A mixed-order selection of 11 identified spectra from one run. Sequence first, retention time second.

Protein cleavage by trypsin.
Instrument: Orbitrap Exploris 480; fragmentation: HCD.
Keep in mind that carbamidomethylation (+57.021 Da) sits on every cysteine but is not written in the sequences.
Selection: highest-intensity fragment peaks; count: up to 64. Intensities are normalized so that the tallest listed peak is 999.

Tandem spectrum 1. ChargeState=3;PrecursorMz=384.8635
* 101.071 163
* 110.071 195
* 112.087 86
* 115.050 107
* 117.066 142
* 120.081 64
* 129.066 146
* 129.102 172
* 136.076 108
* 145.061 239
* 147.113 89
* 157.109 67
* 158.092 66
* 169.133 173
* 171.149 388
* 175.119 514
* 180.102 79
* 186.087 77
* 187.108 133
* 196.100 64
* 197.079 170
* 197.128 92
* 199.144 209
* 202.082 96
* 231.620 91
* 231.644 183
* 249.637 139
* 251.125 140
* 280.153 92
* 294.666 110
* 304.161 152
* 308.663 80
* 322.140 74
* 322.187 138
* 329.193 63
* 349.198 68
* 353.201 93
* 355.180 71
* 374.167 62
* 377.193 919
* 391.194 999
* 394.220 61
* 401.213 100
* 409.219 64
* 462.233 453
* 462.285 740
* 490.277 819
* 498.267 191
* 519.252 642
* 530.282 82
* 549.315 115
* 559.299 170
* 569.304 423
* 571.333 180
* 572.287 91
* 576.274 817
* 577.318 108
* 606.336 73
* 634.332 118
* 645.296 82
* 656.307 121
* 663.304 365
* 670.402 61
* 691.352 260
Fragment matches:
  175.119 y(1)
  304.161 y(2)
  391.194 y(3)
  196.100 y(3)^2
  462.233 y(4)
  231.620 y(4)^2
  519.252 y(5)
  576.274 y(6)
  663.304 y(7)
  377.193 b(3)
  490.277 b(4)
  634.332 b(6)
  691.352 b(7)
  157.109 y(1)-H2O
  158.092 y(1)-NH3
  374.167 y(3)-NH3
  251.125 y(5)-H2O^2
  645.296 y(7)-H2O
  559.299 b(5)-H2O
  280.153 b(5)-H2O^2
  308.663 b(6)-H2O^2
  349.198 a(3)
  462.285 a(4)
  606.336 a(6)
  101.071 int GA-CO
  115.050 int GG
  117.066 int SG-CO
  129.066 int GA
  145.061 int SG
  186.087 int GGA
  202.082 int SGG
  112.087 imm R-NH3
  136.076 imm Y
Candidates: {"RYGISGGASER": "99%"}
tR = 12.5 min

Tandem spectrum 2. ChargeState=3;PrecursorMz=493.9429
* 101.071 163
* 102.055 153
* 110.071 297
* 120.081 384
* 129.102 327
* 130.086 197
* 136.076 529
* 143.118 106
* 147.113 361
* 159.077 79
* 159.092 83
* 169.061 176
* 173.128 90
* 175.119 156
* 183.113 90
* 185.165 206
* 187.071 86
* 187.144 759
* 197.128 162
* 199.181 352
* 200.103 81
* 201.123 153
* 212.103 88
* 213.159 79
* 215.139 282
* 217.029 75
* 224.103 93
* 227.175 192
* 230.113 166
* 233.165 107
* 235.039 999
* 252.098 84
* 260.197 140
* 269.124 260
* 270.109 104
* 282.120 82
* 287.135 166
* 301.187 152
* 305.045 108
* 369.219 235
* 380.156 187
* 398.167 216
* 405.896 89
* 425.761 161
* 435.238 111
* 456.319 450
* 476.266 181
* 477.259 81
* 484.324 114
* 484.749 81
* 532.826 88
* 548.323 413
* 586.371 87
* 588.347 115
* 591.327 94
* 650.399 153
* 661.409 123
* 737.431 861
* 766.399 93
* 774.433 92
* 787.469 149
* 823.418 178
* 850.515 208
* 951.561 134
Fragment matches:
  147.113 y(1)
  260.197 y(2)
  456.319 y(4)
  650.399 y(6)
  737.431 y(7)
  369.219 y(7)^2
  850.515 y(8)
  425.761 y(8)^2
  951.561 y(9)
  532.826 y(10)^2
  187.071 b(2)
  129.102 y(1)-H2O
  130.086 y(1)-NH3
  588.347 y(11)-NH3^2
  169.061 b(2)-H2O
  270.109 b(3)-H2O
  398.167 b(4)-H2O
  102.055 a(1)
  159.077 a(2)
  269.124 int GTQ-H2O
  282.120 int SGH
  287.135 int GTQ
  101.071 imm Q
  110.071 imm H
Candidates: {"EGTQLTISGHPVLK": "99%"}
tR = 32.4 min

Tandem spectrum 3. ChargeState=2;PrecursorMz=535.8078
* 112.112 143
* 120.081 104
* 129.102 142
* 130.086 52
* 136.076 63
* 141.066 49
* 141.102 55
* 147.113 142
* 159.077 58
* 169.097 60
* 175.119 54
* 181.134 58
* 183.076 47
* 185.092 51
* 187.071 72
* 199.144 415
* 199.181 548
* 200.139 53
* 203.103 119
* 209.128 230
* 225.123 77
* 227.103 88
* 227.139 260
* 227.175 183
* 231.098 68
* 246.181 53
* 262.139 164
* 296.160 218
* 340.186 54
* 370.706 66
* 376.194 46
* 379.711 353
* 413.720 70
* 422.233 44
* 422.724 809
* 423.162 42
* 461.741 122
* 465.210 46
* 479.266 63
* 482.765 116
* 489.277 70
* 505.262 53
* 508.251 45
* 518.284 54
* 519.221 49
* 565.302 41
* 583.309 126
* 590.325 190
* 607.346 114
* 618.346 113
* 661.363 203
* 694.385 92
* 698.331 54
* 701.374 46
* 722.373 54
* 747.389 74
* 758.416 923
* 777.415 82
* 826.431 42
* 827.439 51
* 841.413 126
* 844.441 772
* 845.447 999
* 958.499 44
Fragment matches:
  147.113 y(1)
  262.139 y(2)
  505.262 y(4)
  618.346 y(5)
  747.389 y(6)
  844.441 y(7)
  422.724 y(7)^2
  479.266 y(8)^2
  227.175 b(2)
  129.102 y(1)-H2O
  130.086 y(1)-NH3
  826.431 y(7)-H2O
  413.720 y(7)-H2O^2
  199.181 a(2)
  340.186 int LPE
  583.309 int PELKD
  698.331 int PELKDD
Candidates: {"ILPELKDDK": "99%"}
tR = 23.5 min

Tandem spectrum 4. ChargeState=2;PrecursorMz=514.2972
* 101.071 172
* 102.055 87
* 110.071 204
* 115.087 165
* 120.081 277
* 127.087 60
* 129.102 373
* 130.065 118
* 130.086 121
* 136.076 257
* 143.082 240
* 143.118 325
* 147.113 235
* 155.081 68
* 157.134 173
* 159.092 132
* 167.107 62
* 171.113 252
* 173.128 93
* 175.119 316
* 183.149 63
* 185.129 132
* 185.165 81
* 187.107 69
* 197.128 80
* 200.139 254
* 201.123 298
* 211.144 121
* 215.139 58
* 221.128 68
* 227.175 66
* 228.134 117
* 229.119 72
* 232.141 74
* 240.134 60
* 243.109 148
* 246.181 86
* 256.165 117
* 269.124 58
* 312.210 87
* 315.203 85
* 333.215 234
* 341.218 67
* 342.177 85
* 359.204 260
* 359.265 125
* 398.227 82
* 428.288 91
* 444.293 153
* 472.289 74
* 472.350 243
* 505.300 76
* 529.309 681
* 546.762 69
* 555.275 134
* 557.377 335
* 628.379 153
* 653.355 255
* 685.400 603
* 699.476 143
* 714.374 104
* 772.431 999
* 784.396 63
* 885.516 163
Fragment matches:
  175.119 y(1)
  359.204 y(3)
  472.289 y(4)
  529.309 y(5)
  628.379 y(6)
  685.400 y(7)
  772.431 y(8)
  885.516 y(9)
  143.082 b(2)
  256.165 b(3)
  342.177 y(3)-NH3
  115.087 a(2)
Candidates: {"AALSGVGLPSR": "99%"}
tR = 31.7 min

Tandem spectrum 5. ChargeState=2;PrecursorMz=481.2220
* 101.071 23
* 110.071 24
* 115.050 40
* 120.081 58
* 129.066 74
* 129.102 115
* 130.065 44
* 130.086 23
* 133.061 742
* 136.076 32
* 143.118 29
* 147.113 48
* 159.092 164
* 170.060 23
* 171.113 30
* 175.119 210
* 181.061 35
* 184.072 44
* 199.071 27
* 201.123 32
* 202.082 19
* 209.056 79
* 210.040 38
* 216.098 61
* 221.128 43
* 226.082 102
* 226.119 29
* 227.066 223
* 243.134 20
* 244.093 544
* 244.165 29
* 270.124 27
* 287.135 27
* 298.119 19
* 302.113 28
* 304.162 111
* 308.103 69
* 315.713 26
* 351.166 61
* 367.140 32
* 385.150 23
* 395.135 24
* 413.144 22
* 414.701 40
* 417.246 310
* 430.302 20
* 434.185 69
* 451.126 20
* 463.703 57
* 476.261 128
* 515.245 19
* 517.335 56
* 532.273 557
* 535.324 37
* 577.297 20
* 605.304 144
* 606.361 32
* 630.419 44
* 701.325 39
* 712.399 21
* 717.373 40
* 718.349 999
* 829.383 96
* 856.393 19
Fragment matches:
  175.119 y(1)
  304.162 y(2)
  417.246 y(3)
  532.273 y(4)
  718.349 y(5)
  244.093 b(2)
  287.135 y(2)-NH3
  515.245 y(4)-NH3
  701.325 y(5)-NH3
  351.166 y(5)-NH3^2
  829.383 y(6)-NH3
  414.701 y(6)-H2O^2
  226.082 b(2)-H2O
  227.066 b(2)-NH3
  413.144 b(3)-NH3
  216.098 a(2)
  243.134 int IE
  302.113 int WD
  101.071 imm Q
  159.092 imm W
Candidates: {"DQWDIER": "99%"}
tR = 28.3 min

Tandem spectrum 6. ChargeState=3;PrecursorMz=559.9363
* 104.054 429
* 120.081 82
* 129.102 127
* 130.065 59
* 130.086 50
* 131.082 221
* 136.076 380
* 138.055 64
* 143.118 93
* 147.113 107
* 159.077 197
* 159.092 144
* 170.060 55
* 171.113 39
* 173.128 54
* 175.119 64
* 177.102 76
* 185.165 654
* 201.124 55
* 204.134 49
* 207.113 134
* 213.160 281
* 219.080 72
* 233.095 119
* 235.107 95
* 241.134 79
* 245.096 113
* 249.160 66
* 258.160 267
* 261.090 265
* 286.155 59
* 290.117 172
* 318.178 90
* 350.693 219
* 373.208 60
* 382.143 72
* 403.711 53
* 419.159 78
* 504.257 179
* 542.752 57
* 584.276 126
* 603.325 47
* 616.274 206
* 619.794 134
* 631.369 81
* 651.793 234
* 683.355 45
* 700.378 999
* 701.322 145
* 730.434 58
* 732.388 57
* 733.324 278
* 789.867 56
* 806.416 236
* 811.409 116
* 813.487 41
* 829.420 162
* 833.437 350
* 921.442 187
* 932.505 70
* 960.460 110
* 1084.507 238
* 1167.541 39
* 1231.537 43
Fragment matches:
  147.113 y(1)
  373.208 y(3)
  806.416 y(7)
  403.711 y(7)^2
  921.442 y(8)
  1084.507 y(9)
  542.752 y(9)^2
  1231.537 y(10)
  616.274 y(10)^2
  651.793 y(11)^2
  733.324 y(12)^2
  789.867 y(13)^2
  213.160 b(2)
  129.102 y(1)-H2O
  130.086 y(1)-NH3
  1167.541 y(10)-CH4SO
  584.276 y(10)-CH4SO^2
  619.794 y(11)-CH4SO^2
  701.322 y(12)-CH4SO^2
  185.165 a(2)
  382.143 int YAM(+15.99)
  104.054 imm M
  136.076 imm Y
Candidates: {"VLYAM(+15.99)YDGGYRPEK": "99%"}
Looks chimeric with: SAMEPVWNGK (2+), giving b(2) 159.077, y(2) 204.134, b(3) 290.117, y(3) 318.178, b(4) 419.159, y(4) 504.257, y(5) 603.325, y(6) 700.378, y(7) 829.420, y(8) 960.460
tR = 29.6 min

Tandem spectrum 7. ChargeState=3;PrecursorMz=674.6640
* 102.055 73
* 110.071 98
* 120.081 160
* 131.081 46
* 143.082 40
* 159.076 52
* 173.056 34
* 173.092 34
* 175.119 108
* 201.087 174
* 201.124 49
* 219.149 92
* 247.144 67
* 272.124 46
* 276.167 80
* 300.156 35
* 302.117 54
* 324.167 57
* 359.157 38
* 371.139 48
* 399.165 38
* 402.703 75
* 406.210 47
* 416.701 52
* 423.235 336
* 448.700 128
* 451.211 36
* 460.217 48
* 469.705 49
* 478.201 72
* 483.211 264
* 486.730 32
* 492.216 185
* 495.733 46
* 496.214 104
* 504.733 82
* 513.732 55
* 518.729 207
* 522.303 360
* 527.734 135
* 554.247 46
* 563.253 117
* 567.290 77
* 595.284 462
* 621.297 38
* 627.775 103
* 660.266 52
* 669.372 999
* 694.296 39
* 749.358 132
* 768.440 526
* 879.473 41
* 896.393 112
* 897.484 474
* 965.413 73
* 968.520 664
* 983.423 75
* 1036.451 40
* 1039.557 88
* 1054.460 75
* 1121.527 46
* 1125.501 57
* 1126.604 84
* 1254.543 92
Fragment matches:
  175.119 y(1)
  276.167 y(2)
  423.235 y(3)
  522.303 y(4)
  669.372 y(5)
  768.440 y(6)
  897.484 y(7)
  968.520 y(8)
  1039.557 y(9)
  173.056 b(2)
  272.124 b(3)
  359.157 b(4)
  496.214 b(5)
  595.284 b(6)
  749.358 b(8)
  896.393 b(9)
  448.700 b(9)^2
  983.423 b(10)
  492.216 b(10)^2
  1054.460 b(11)
  527.734 b(11)^2
  1125.501 b(12)
  563.253 b(12)^2
  1254.543 b(13)
  627.775 b(13)^2
  406.210 y(3)-NH3
  879.473 y(7)-H2O
  478.201 b(5)-H2O
  965.413 b(10)-H2O
  483.211 b(10)-H2O^2
  1036.451 b(11)-H2O
  518.729 b(11)-H2O^2
  554.247 b(12)-H2O^2
  567.290 a(6)
  131.081 int SA-CO
  143.082 int AA
  159.076 int SA
  173.092 int AE-CO
  201.087 int AE
  219.149 int VF-CO
  247.144 int VF
  300.156 int AEV
  302.117 int PGM(+15.99)
  324.167 int VSH
  102.055 imm E
  110.071 imm H
  120.081 imm F
Candidates: {"GDVSHVPGM(+15.99)SAAEVFVFTR": "99%"}
tR = 43.5 min

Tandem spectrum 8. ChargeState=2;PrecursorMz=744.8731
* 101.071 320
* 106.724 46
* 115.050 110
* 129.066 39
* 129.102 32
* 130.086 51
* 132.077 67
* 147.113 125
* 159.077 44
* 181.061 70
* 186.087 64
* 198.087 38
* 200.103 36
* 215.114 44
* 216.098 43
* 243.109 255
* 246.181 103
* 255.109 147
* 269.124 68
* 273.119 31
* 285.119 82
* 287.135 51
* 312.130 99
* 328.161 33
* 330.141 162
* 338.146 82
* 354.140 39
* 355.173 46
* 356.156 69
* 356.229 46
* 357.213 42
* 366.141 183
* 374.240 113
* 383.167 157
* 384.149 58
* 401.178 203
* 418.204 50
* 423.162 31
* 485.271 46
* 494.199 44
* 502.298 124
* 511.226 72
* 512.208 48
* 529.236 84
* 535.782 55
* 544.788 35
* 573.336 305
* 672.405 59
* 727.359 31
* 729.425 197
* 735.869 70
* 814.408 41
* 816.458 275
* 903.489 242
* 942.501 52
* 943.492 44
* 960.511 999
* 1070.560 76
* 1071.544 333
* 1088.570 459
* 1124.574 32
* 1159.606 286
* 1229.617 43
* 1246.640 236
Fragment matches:
  147.113 y(1)
  246.181 y(2)
  374.240 y(3)
  502.298 y(4)
  573.336 y(5)
  672.405 y(6)
  729.425 y(7)
  816.458 y(8)
  903.489 y(9)
  960.511 y(10)
  1088.570 y(11)
  544.788 y(11)^2
  1159.606 y(12)
  1246.640 y(13)
  115.050 b(2)
  243.109 b(3)
  330.141 b(4)
  401.178 b(5)
  529.236 b(6)
  129.102 y(1)-H2O
  130.086 y(1)-NH3
  356.229 y(3)-H2O
  357.213 y(3)-NH3
  485.271 y(4)-NH3
  942.501 y(10)-H2O
  943.492 y(10)-NH3
  1070.560 y(11)-H2O
  1071.544 y(11)-NH3
  535.782 y(11)-H2O^2
  1229.617 y(13)-NH3
  312.130 b(4)-H2O
  383.167 b(5)-H2O
  384.149 b(5)-NH3
  511.226 b(6)-H2O
  512.208 b(6)-NH3
  215.114 a(3)
  735.869 prec-H2O^2
  159.077 int SA
  186.087 int GQ
  198.087 int QS-H2O
  200.103 int AQ
  216.098 int QS
  255.109 int GQS-H2O
  269.124 int QSA-H2O
  273.119 int GQS
  287.135 int QSA
  328.161 int AQQ
  101.071 imm Q
Candidates: {"GGQSAQGSSGVAQQVK": "99%"}
tR = 12.2 min

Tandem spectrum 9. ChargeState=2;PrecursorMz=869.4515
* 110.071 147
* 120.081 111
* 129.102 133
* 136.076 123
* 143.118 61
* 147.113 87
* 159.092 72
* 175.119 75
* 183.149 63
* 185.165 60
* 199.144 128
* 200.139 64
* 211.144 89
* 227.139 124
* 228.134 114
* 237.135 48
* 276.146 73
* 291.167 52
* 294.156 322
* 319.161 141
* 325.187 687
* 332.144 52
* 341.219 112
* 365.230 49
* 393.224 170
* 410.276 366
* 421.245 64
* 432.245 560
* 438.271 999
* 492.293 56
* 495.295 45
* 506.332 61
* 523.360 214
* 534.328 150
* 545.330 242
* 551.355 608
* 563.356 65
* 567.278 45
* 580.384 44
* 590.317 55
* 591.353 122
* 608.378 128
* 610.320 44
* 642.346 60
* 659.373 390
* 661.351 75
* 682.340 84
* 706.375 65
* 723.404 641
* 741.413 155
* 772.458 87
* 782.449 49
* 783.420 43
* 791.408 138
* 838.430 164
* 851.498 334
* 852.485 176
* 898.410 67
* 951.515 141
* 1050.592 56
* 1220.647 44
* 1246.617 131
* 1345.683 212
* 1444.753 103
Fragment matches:
  147.113 y(1)
  291.167 y(3)
  590.317 y(6)
  661.351 y(7)
  1246.617 y(12)
  1345.683 y(13)
  1444.753 y(14)
  791.408 y(15)^2
  294.156 b(3)
  393.224 b(4)
  492.293 b(5)
  610.320 b(12)^2
  276.146 b(3)-H2O
  129.102 a(2)
  365.230 a(4)
  110.071 imm H
Candidates: {"GVHVVEDDLLAALDSGK": "99%"}
tR = 47.2 min

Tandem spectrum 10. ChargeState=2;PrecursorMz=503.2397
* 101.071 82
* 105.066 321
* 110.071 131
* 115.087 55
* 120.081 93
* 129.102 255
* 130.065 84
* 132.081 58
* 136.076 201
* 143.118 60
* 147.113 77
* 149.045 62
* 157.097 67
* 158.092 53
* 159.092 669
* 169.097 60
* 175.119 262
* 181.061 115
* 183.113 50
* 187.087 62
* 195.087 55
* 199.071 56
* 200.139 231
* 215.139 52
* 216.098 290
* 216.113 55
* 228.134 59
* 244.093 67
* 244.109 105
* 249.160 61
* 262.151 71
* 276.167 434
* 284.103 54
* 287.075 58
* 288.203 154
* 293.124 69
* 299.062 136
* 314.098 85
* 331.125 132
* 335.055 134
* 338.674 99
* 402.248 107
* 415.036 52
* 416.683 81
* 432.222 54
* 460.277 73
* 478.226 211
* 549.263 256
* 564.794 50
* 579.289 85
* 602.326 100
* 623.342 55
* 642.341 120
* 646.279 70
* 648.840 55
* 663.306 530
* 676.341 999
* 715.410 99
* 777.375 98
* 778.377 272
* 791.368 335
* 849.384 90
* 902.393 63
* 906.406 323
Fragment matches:
  175.119 y(1)
  276.167 y(2)
  478.226 y(4)
  549.263 y(5)
  663.306 y(6)
  849.384 y(7)
  906.406 y(8)
  157.097 b(2)
  158.092 y(1)-NH3
  646.279 y(6)-NH3
  416.683 y(7)-NH3^2
  129.102 a(2)
  159.092 imm W
Candidates: {"VGWNASDTR": "99%"}
tR = 19.9 min

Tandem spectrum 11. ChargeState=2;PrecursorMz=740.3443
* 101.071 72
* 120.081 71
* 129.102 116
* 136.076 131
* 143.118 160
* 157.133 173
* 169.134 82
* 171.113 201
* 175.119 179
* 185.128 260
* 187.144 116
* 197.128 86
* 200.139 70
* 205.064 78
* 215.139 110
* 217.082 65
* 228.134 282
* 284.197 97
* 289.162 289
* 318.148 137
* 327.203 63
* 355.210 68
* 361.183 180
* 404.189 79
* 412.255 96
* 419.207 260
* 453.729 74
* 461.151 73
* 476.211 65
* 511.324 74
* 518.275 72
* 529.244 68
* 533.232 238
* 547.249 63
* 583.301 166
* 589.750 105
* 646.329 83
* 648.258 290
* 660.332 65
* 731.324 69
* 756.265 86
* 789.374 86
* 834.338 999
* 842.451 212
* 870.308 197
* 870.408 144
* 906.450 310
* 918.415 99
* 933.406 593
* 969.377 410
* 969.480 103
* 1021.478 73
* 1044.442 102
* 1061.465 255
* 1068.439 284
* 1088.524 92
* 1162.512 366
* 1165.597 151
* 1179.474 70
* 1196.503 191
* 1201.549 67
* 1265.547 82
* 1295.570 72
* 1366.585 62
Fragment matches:
  175.119 y(1)
  419.207 y(3)
  518.275 y(4)
  646.329 y(5)
  906.450 y(7)
  453.729 y(7)^2
  1021.478 y(8)
  1265.547 y(10)
  1366.585 y(11)
  215.139 b(2)
  355.210 y(3)-CH4SO
  842.451 y(7)-CH4SO
  1201.549 y(10)-CH4SO
  197.128 b(2)-H2O
  1044.442 b(9)-NH3
  187.144 a(2)
  461.151 int TDED
  101.071 imm Q
  136.076 imm Y
Candidates: {"ITDEDPYQVPM(+15.99)R": "99%"}
tR = 28.6 min